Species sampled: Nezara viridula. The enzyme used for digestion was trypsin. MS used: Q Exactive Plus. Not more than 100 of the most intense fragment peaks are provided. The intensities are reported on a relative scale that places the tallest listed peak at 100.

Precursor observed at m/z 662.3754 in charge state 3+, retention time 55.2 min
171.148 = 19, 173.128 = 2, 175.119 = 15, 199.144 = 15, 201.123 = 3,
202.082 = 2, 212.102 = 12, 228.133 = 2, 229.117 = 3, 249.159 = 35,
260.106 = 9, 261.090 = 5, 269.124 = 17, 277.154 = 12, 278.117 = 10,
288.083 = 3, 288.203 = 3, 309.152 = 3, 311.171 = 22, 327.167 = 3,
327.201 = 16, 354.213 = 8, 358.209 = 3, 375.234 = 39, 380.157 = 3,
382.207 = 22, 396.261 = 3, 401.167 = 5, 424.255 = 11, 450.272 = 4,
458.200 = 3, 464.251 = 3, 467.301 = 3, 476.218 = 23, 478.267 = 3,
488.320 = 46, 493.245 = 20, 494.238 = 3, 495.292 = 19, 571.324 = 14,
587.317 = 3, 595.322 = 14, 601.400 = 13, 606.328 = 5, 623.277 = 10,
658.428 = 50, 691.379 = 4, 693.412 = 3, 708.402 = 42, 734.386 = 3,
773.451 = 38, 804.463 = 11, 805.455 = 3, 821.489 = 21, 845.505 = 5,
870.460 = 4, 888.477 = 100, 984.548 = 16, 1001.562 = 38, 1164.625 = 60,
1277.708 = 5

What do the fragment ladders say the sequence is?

At charge 3+, a precursor m/z of 662.3754 gives a neutral mass of 1984.104 Da.

y series from the C-terminal end, starting value H2O + H+ (19.018):
y1 175.119: +156.101 = R
y2 288.203: +113.084 = L/I
y3 375.234: +87.031 = S
y4 488.320: +113.086 = L/I
y5 601.400: +113.080 = L/I
y6 658.428: +57.028 = G
y7 773.451: +115.023 = D
y8 888.477: +115.026 = D
y9 1001.562: +113.085 = L/I
y10 1164.625: +163.063 = Y
y11 1277.708: +113.083 = L/I
MH+ - last y ion: 707.40 = residues left unassigned

Reading the b ions from the N-terminus, with a proton (1.007) as the start:
b2 199.144: +198.137 = perhaps V + V
b3 327.201: +128.057 = Q
b4 424.255: +97.054 = P
b6 595.322: +171.067 = a gap (could be G + N, in either order)
b7 708.402: +113.080 = L/I
b8 821.489: +113.087 = L/I
b9 984.548: +163.059 = Y

Together the steps give <198.137>QP<171.067>LLYLDDGLLSLR, with each open stretch written as its mass. Mass does not tell L from I, so L stands for either.

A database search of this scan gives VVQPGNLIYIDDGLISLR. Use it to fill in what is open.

Gap 198.137 -> VV (198.137)
Gap 171.067 -> GN (171.064)
The peptide's calculated mass is 1984.099 Da.

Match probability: 99%
Fragment assignments: 171.148 -> a2, 173.128 -> int IS-CO, 175.119 -> y1, 199.144 -> b2, 201.123 -> int IS, 228.133 -> int VQ, 229.117 -> int ID, 249.159 -> int IY-CO, 269.124 -> int PGN, 277.154 -> int IY, 288.083 -> int DDG, 288.203 -> y2, 327.201 -> b3, 358.209 -> y3-NH3, 375.234 -> y3, 382.207 -> int VQPG, 396.261 -> a4, 401.167 -> int IDDG, 424.255 -> b4, 464.251 -> b5-NH3, 488.320 -> y4, 495.292 -> int PGNLI, 595.322 -> b6, 601.400 -> y5, 658.428 -> y6, 691.379 -> b7-NH3, 708.402 -> b7, 773.451 -> y7, 804.463 -> b8-NH3, 821.489 -> b8, 870.460 -> y8-H2O, 888.477 -> y8, 984.548 -> b9, 1001.562 -> y9, 1164.625 -> y10, 1277.708 -> y11